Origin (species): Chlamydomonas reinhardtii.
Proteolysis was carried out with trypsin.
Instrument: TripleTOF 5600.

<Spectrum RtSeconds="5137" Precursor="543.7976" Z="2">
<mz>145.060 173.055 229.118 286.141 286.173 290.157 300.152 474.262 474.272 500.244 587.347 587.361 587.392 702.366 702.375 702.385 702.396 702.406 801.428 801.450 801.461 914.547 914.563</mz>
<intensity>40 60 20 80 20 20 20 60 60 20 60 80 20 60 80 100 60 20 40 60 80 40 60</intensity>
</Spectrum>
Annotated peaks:
474.262 y4
587.347 y5
702.375 y6
801.450 y7
914.547 y8
173.055 b1
286.141 b2
500.244 b4
145.060 a1
229.118 internal DL
Interpretation: (carb)-EIVDLALDR (very likely)
Modified residues: carbamylation on the N-terminus
Matched intensity: 45%
Backbone bonds with an ion: 5 of 8
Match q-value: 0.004
Precursor neutral mass: 1085.581 Da